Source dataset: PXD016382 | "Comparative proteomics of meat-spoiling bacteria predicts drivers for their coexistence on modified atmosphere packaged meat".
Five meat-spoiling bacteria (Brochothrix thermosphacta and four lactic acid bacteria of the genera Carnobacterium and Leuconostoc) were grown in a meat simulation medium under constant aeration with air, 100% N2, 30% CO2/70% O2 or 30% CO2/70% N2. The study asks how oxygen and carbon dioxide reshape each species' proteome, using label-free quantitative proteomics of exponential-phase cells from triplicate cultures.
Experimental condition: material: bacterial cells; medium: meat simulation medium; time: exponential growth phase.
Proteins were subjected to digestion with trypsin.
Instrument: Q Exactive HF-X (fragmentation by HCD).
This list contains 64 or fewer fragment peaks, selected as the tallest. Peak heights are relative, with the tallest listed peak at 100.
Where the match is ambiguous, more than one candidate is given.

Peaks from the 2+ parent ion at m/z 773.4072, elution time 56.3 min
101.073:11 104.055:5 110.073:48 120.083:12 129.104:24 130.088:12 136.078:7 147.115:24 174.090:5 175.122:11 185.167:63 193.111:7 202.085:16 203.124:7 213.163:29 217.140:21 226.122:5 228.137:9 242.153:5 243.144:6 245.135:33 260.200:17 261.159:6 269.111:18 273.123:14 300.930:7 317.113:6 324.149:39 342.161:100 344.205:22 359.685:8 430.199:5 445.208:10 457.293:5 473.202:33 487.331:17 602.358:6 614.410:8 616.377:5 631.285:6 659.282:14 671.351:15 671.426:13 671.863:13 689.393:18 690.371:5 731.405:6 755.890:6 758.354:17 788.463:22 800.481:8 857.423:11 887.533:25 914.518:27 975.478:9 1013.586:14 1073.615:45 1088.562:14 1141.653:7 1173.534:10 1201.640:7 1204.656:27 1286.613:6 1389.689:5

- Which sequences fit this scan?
  GFHMWVVSDNLLK [firm, 99%]

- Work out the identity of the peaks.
  m/z 147.12: y1
m/z 260.20: y2
m/z 487.33: y4
m/z 602.36: y5
m/z 689.39: y6
m/z 788.46: y7
m/z 887.53: y8
m/z 1073.62: y9
m/z 1204.66: y10
m/z 342.16: b3
m/z 473.20: b4
m/z 659.28: b5
m/z 758.35: b6
m/z 857.42: b7
m/z 1173.53: b10
m/z 1286.61: b11
m/z 129.10: y1-H2O
m/z 130.09: y1-NH3
m/z 324.15: b3-H2O
m/z 445.21: a4
m/z 631.29: a5
m/z 228.14: NL internal
m/z 269.11: HM internal
m/z 317.11: SDN internal
m/z 430.20: SDNL internal
m/z 104.06: imm M
m/z 110.07: imm H
m/z 120.08: imm F

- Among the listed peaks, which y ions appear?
  y1, y2, y4, y5, y6, y7, y8, y9 and y10.

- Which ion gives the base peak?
  The ion observed at m/z 342.161 is b3. It represents the first 3 residues (GFH), charge 1+.